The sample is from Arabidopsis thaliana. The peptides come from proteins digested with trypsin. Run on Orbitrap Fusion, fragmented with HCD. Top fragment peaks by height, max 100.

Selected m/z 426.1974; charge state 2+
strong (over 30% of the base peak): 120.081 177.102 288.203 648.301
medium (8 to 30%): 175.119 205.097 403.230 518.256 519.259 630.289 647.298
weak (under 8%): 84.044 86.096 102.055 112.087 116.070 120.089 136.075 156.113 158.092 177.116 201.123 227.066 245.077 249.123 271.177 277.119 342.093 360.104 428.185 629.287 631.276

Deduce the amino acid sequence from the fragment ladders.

In neutral form, the 2+ precursor at m/z 426.1974 has a mass of 850.380 Da.

For the y series, read from the C-terminus and start from water plus a proton (19.018):
y1 175.119: +156.101 = R
y2 288.203: +113.084 = L/I
y3 403.230: +115.027 = D
y4 518.256: +115.026 = D
y5 647.298: +129.042 = E
From the final y ion to the whole peptide (MH+): 204.09 = tentatively F + G, order unknown

What the steps support is {204.09}EDDLR; they leave the rest open. Each L may be isoleucine.

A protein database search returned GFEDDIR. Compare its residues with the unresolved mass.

- GF: calculated 204.090, observed 204.09
The whole peptide comes to 850.382 Da, against 850.380 measured.

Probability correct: 99%
Fragment ions: a2 at 177.102, immonium F at 120.081, y2 at 288.203, y1 at 175.119, y5 at 647.298, b2 at 205.097, y3 at 403.230, y4 at 518.256, immonium L/I at 86.096, immonium E at 102.055, y2-NH3 at 271.177, y5-H2O at 629.287, int(EDD) at 360.104, int(EDD-H2O) at 342.093, int(FE-CO) at 249.123, y1-NH3 at 158.092, immonium E-H2O at 84.044, int(ED-H2O) at 227.066, int(FE) at 277.119, int(ED) at 245.077, immonium R-NH3 at 112.087